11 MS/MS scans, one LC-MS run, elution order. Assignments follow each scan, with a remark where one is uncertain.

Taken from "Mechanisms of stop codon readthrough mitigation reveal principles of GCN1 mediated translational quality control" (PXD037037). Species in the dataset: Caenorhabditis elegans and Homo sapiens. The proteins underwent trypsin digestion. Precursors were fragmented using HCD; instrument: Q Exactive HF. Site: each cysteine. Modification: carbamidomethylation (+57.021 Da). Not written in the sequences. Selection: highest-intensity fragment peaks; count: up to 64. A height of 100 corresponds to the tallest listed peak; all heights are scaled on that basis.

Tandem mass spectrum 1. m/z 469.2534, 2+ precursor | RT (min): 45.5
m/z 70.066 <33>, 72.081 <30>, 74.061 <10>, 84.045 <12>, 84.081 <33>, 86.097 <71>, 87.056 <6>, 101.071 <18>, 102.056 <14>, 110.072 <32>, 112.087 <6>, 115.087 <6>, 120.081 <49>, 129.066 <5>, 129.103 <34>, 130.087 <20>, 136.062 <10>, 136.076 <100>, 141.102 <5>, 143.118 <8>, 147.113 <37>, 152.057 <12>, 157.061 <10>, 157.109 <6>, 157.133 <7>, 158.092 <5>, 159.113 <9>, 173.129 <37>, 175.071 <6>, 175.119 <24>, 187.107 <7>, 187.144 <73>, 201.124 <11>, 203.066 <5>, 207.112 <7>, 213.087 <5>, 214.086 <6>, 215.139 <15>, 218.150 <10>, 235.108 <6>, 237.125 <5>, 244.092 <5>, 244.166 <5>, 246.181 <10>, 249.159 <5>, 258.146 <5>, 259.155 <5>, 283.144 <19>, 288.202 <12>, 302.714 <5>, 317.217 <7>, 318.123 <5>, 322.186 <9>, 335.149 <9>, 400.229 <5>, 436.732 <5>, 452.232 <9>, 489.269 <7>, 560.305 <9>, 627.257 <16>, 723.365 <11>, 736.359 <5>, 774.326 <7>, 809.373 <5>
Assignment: TLYAGN(deam)AVK (confidence 80%)
Assignments:
| m/z | ion |
|---|---|
| 147.113 | y1 |
| 246.181 | y2 |
| 317.217 | y3 |
| 489.269 | y5 |
| 560.305 | y6 |
| 723.365 | y7 |
| 215.139 | b2 |
| 129.103 | y1-H2O |
| 130.087 | y1-NH3 |
| 74.061 | a1 |
| 187.144 | a2 |
| 101.071 | int(AG-CO) |
| 129.066 | int(AG) |
| 207.112 | int(YA-CO) |
| 235.108 | int(YA) |
| 244.092 | int(AGN(deam)) |
| 72.081 | Imm-V |
| 84.081 | Imm-K-NH3 |
| 86.097 | Imm-L/I |
| 136.076 | Imm-Y |

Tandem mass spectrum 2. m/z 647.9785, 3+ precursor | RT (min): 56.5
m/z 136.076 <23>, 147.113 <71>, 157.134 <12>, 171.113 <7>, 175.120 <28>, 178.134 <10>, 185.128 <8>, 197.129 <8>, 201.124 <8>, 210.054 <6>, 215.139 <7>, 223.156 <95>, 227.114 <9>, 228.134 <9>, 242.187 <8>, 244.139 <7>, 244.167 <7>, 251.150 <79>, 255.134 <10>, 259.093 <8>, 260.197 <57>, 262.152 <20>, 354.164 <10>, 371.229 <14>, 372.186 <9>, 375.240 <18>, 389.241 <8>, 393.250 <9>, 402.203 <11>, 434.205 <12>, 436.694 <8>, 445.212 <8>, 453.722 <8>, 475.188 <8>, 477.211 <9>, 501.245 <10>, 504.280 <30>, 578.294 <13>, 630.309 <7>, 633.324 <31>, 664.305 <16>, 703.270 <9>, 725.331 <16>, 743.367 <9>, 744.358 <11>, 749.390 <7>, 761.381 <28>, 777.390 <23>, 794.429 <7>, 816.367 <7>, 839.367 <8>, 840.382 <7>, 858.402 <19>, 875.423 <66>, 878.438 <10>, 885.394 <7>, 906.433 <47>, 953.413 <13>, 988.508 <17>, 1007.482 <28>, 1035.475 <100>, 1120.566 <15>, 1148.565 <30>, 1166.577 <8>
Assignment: HIPTEM(ox)NNLNQEEISR at M+1 (confidence 99%)
Assignments:
| m/z | ion |
|---|---|
| 175.120 | y1 |
| 262.152 | y2 |
| 375.240 | y3 |
| 504.280 | y4 |
| 633.324 | y5 |
| 761.381 | y6 |
| 875.423 | y7 |
| 988.508 | y8 |
| 251.150 | b2 |
| 578.294 | b5 |
| 725.331 | b6 |
| 839.367 | b7 |
| 953.413 | b8 |
| 477.211 | b8²⁺ |
| 840.382 | b14²⁺ |
| 244.139 | y2-H2O |
| 743.367 | y6-H2O |
| 744.358 | y6-NH3 |
| 372.186 | y6-H2O²⁺ |
| 858.402 | y7-NH3 |
| 354.164 | b6-H2O²⁺ |
| 223.156 | a2 |
| 201.124 | int(IS) |
| 228.134 | int(NL) |
| 259.093 | int(EE) |
| 475.188 | int(PTEM(ox)) |
| 703.270 | int(PTEM(ox)NN) |

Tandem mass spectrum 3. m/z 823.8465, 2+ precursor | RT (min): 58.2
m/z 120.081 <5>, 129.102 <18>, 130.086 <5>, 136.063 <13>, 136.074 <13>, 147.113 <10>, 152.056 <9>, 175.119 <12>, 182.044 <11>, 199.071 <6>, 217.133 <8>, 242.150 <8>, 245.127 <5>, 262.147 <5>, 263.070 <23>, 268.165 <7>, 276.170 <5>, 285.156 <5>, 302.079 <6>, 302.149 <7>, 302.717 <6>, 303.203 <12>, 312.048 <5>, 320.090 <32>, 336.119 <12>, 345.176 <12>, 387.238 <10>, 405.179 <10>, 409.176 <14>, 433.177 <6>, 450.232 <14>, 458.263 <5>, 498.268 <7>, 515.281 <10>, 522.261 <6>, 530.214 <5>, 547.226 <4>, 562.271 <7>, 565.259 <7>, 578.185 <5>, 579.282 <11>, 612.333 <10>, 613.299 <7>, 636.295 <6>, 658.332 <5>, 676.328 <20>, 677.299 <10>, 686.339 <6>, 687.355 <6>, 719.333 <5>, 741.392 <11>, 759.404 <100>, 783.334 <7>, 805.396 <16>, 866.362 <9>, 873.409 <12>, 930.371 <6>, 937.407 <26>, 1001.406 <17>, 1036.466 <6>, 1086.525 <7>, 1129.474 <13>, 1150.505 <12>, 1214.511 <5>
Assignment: DM(ox)GLNVAM(diox)MADSTSR (confidence 45%); else DM(ox)GLNVAMM(diox)ADSTSR (confidence 45%)
Assignments, taking the likeliest candidate:
| m/z | ion |
|---|---|
| 175.119 | y1 |
| 262.147 | y2 |
| 450.232 | y4 |
| 565.259 | y5 |
| 636.295 | y6 |
| 930.371 | y8 |
| 1001.406 | y9 |
| 1214.511 | y11 |
| 263.070 | b2 |
| 320.090 | b3 |
| 433.177 | b4 |
| 547.226 | b5 |
| 245.127 | y2-NH3 |
| 199.071 | b2-CH4SO |
| 302.079 | b3-H2O |
| 405.179 | a4 |
| 285.156 | int(GLN) |

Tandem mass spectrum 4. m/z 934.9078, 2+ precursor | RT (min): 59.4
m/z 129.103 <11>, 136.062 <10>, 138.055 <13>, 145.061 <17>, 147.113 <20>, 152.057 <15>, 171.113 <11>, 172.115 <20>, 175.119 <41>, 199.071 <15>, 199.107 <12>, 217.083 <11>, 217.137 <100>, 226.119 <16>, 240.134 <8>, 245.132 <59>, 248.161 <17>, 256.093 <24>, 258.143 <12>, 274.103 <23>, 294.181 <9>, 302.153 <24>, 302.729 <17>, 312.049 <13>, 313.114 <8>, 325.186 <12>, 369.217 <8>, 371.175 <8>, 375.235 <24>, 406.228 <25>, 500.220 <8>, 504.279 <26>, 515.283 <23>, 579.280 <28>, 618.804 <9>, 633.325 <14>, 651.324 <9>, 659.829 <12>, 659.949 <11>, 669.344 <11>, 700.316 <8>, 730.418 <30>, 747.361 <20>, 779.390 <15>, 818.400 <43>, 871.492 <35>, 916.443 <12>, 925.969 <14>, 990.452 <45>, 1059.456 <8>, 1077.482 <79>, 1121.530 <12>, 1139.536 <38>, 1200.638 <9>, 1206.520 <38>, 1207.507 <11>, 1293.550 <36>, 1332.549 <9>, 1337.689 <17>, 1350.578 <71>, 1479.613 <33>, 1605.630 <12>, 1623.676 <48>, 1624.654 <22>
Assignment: MLGSEGSESGDANEESLR at M+1 (confidence 99%)
Assignments:
| m/z | ion |
|---|---|
| 175.119 | y1 |
| 375.235 | y3 |
| 504.279 | y4 |
| 633.325 | y5 |
| 747.361 | y6 |
| 818.400 | y7 |
| 990.452 | y9 |
| 1077.482 | y10 |
| 1206.520 | y11 |
| 1293.550 | y12 |
| 1350.578 | y13 |
| 1479.613 | y14 |
| 1623.676 | y16 |
| 245.132 | b2 |
| 302.153 | b3 |
| 371.175 | b4-H2O |
| 500.220 | b5-H2O |
| 217.137 | a2 |
| 145.061 | int(GS) |
| 171.113 | int(LG) |
| 199.071 | int(SE-H2O) |
| 217.083 | int(SE) |
| 240.134 | int(LGS-H2O) |
| 256.093 | int(GSE-H2O) |
| 258.143 | int(LGS) |
| 274.103 | int(GSE) |

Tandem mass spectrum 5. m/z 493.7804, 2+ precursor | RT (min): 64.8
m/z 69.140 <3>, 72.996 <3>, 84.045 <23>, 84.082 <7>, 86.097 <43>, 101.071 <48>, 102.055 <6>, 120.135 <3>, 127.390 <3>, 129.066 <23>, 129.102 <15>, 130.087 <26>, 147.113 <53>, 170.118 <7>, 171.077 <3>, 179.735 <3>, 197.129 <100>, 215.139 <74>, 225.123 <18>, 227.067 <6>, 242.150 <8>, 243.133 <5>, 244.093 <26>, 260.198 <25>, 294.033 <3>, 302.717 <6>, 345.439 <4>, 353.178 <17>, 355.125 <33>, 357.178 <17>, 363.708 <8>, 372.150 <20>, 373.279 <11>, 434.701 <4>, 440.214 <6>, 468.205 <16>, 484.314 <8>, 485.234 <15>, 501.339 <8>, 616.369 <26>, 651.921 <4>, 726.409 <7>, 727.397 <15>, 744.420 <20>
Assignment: QN(deam)QLELLK (confidence 95%)
Assignments:
| m/z | ion |
|---|---|
| 147.113 | y1 |
| 260.198 | y2 |
| 373.279 | y3 |
| 244.093 | b2 |
| 372.150 | b3 |
| 485.234 | b4 |
| 129.102 | y1-H2O |
| 130.087 | y1-NH3 |
| 484.314 | y4-H2O |
| 227.067 | b2-NH3 |
| 355.125 | b3-NH3 |
| 468.205 | b4-NH3 |
| 101.071 | a1 |
| 215.139 | int(LE-CO) |
| 225.123 | int(LE-H2O) |
| 242.150 | int(QL) |
| 243.133 | int(LE) |
| 357.178 | int(N(deam)QL) |
| 84.045 | Imm-E-H2O |
| 84.082 | Imm-K-NH3 |
| 86.097 | Imm-L/I |
| 102.055 | Imm-E |

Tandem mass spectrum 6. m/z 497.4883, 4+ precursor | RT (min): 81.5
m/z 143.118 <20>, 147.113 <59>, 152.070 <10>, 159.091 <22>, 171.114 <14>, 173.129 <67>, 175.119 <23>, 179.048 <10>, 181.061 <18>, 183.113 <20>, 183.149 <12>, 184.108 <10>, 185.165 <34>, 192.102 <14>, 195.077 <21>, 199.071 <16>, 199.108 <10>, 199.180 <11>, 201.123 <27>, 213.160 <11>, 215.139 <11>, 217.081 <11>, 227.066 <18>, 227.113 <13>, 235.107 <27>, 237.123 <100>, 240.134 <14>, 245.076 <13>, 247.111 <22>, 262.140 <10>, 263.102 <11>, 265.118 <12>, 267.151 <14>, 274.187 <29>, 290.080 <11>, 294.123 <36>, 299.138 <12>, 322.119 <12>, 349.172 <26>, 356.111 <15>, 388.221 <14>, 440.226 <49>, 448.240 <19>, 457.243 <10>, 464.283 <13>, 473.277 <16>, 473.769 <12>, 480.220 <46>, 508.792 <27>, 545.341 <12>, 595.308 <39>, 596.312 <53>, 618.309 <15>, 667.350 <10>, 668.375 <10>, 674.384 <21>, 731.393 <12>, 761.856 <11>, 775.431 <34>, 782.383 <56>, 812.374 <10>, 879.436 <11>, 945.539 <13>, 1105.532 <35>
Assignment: TYTVCQ(deam)KPEGDLHYFK (confidence 25%)
Assignments:
| m/z | ion |
|---|---|
| 147.113 | y1 |
| 457.243 | y3 |
| 879.436 | y7 |
| 440.226 | y7²⁺ |
| 1105.532 | y9 |
| 761.856 | y12²⁺ |
| 265.118 | b2 |
| 247.111 | b2-H2O |
| 237.123 | a2 |

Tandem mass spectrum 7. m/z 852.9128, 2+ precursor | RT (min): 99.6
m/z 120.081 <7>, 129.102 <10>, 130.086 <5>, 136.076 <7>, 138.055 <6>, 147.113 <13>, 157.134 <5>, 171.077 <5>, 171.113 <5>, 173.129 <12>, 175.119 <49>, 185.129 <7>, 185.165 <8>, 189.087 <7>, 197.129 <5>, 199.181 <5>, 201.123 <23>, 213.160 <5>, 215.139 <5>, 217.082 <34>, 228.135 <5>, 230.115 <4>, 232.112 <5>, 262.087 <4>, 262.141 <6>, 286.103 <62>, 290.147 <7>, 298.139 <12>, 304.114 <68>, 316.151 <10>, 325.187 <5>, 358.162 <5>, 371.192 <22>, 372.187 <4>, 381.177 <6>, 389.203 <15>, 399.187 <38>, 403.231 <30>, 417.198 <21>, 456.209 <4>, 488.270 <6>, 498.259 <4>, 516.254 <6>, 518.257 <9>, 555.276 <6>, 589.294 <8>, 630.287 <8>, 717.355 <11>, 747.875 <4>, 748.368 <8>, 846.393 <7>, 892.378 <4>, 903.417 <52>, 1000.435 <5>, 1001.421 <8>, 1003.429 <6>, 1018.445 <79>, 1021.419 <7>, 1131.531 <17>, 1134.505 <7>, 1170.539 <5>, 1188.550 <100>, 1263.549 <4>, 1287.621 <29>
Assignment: TDSLVGLN(deam)GEQADLDR at M+1 (confidence 90%)
Assignments:
| m/z | ion |
|---|---|
| 175.119 | y1 |
| 290.147 | y2 |
| 403.231 | y3 |
| 518.257 | y4 |
| 589.294 | y5 |
| 717.355 | y6 |
| 846.393 | y7 |
| 903.417 | y8 |
| 1018.445 | y9 |
| 1131.531 | y10 |
| 1188.550 | y11 |
| 1287.621 | y12 |
| 217.082 | b2 |
| 304.114 | b3 |
| 417.198 | b4 |
| 1000.435 | y9-H2O |
| 1001.421 | y9-NH3 |
| 1170.539 | y11-H2O |
| 286.103 | b3-H2O |
| 399.187 | b4-H2O |
| 498.259 | b5-H2O |
| 555.276 | b6-H2O |
| 189.087 | a2 |
| 389.203 | a4 |
| 171.113 | int(GL) |
| 173.129 | int(SL-CO) |
| 185.165 | int(LV-CO) |
| 201.123 | int(SL) |
| 213.160 | int(LV) |
| 298.139 | int(DSL-H2O) |
| 316.151 | int(DSL) |

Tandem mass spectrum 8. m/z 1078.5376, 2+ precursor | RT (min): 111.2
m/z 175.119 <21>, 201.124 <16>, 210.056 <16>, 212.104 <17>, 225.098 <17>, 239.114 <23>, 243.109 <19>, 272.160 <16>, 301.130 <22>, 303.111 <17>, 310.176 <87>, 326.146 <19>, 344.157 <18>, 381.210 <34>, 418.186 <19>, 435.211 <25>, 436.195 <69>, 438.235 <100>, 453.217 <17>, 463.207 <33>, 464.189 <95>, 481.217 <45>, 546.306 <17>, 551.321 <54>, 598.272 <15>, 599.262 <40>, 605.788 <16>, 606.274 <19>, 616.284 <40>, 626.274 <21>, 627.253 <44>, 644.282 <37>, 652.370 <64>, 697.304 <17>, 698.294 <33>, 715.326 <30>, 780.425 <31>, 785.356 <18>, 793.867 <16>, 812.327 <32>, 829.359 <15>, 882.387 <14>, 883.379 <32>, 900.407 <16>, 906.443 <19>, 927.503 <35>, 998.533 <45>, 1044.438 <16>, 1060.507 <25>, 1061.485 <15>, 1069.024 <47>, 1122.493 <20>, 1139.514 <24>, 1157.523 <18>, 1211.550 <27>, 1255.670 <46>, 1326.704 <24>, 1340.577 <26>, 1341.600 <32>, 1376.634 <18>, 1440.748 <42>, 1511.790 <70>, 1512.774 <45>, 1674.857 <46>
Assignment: QNTHYANAGSIAFQTLGAYK at M+1 (confidence 99%)
Assignments:
| m/z | ion |
|---|---|
| 310.176 | y2 |
| 381.210 | y3 |
| 438.235 | y4 |
| 551.321 | y5 |
| 652.370 | y6 |
| 780.425 | y7 |
| 927.503 | y8 |
| 998.533 | y9 |
| 1255.670 | y12 |
| 1326.704 | y13 |
| 1440.748 | y14 |
| 1511.790 | y15 |
| 1674.857 | y16 |
| 243.109 | b2 |
| 344.157 | b3 |
| 481.217 | b4 |
| 644.282 | b5 |
| 715.326 | b6 |
| 829.359 | b7 |
| 900.407 | b8 |
| 1044.438 | b10 |
| 1157.523 | b11 |
| 225.098 | b2-H2O |
| 326.146 | b3-H2O |
| 463.207 | b4-H2O |
| 464.189 | b4-NH3 |
| 626.274 | b5-H2O |
| 627.253 | b5-NH3 |
| 697.304 | b6-H2O |
| 698.294 | b6-NH3 |
| 812.327 | b7-NH3 |
| 882.387 | b8-H2O |
| 883.379 | b8-NH3 |
| 1139.514 | b11-H2O |
| 1211.550 | b12-NH3 |
| 605.788 | b12-H2O²⁺ |
| 606.274 | b12-NH3²⁺ |
| 793.867 | b15-H2O²⁺ |
| 616.284 | a5 |
| 1069.024 | precursor-H2O²⁺ |
| 201.124 | int(SI) |
| 239.114 | int(TH) |
| 272.160 | int(SIA) |
| 301.130 | int(HY) |

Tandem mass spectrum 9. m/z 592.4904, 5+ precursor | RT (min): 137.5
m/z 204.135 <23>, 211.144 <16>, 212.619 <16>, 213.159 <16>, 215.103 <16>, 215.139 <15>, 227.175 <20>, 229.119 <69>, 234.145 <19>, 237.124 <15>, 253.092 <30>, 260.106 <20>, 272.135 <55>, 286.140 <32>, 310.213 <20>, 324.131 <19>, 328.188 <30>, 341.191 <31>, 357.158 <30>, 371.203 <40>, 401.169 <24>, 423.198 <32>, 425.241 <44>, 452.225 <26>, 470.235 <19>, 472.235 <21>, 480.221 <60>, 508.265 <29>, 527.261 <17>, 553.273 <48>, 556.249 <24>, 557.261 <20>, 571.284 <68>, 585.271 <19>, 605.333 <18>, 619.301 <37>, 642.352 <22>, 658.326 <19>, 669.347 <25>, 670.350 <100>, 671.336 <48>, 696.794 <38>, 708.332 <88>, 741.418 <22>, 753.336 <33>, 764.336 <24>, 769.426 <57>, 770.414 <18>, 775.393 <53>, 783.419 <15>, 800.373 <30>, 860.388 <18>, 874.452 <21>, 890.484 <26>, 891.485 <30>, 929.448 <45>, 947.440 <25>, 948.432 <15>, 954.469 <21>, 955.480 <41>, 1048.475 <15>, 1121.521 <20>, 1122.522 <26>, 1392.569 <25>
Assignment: RDPTTVVCPVIDVIDDNTFEYHHSK at M+1 (confidence 99%)
Assignments:
| m/z | ion |
|---|---|
| 234.145 | y2 |
| 371.203 | y3 |
| 508.265 | y4 |
| 671.336 | y5 |
| 800.373 | y6 |
| 947.440 | y7 |
| 1048.475 | y8 |
| 1392.569 | y11 |
| 696.794 | y11²⁺ |
| 753.336 | y12²⁺ |
| 860.388 | y14²⁺ |
| 272.135 | b2 |
| 470.235 | b4 |
| 571.284 | b5 |
| 286.140 | b5²⁺ |
| 670.350 | b6 |
| 769.426 | b7 |
| 929.448 | b8 |
| 783.419 | b14²⁺ |
| 955.480 | b17²⁺ |
| 452.225 | b4-H2O |
| 553.273 | b5-H2O |
| 341.191 | a3 |
| 642.352 | a6 |
| 213.159 | int(VI) |
| 215.103 | int(DV) |
| 229.119 | int(ID) |
| 260.106 | int(VC) |
| 310.213 | int(PVI) |
| 328.188 | int(VID) |
| 357.158 | int(VCP) |
| 425.241 | int(PVID) |
| 658.326 | int(PTTVVC) |

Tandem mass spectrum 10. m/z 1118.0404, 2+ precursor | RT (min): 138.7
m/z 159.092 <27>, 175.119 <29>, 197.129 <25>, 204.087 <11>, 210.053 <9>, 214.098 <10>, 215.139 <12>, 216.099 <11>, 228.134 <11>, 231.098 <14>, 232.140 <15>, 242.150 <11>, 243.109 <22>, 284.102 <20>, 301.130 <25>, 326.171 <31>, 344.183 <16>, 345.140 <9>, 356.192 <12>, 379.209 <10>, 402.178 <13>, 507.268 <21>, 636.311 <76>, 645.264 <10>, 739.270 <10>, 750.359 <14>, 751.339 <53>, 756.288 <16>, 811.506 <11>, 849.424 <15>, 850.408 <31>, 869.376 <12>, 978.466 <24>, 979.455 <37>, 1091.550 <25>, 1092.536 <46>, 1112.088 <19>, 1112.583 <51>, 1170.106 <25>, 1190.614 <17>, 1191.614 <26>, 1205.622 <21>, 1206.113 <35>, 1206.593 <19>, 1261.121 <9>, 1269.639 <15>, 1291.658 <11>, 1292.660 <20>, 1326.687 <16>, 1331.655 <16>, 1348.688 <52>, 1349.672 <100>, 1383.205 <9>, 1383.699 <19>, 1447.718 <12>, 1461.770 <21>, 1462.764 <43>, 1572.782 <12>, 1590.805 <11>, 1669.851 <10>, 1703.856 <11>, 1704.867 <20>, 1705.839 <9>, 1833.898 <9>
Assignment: WNTENQLGTVIEVN(deam)EQFGR (confidence 98%)
Assignments:
| m/z | ion |
|---|---|
| 175.119 | y1 |
| 232.140 | y2 |
| 379.209 | y3 |
| 507.268 | y4 |
| 636.311 | y5 |
| 751.339 | y6 |
| 850.408 | y7 |
| 979.455 | y8 |
| 1092.536 | y9 |
| 1191.614 | y10 |
| 1292.660 | y11 |
| 1349.672 | y12 |
| 1462.764 | y13 |
| 1590.805 | y14 |
| 1704.867 | y15 |
| 1833.898 | y16 |
| 301.130 | b2 |
| 402.178 | b3 |
| 645.264 | b5 |
| 1331.655 | y12-H2O |
| 284.102 | b2-NH3 |
| 756.288 | b6-NH3 |
| 869.376 | b7-NH3 |
| 216.099 | int(NT) |
| 231.098 | int(TE) |
| 242.150 | int(QL) |
| 243.109 | int(NQ) |
| 345.140 | int(NTE) |
| 356.192 | int(NQL) |
| 159.092 | Imm-W |

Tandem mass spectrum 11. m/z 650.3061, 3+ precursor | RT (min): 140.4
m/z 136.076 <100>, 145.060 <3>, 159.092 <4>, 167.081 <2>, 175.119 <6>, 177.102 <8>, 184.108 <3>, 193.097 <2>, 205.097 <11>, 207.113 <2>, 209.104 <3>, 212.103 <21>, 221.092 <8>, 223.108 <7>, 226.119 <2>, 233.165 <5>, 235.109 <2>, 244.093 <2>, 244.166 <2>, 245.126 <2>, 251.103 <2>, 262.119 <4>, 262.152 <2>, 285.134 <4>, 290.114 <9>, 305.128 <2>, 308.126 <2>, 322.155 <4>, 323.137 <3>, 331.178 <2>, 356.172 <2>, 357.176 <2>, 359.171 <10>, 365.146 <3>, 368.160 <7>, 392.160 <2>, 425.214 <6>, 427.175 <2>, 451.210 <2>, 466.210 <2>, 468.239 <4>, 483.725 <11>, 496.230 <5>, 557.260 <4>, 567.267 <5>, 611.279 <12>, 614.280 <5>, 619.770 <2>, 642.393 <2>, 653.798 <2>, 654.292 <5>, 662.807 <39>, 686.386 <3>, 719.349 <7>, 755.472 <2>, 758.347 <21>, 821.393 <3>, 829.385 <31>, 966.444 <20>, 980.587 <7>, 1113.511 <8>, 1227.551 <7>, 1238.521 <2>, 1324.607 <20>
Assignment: unknown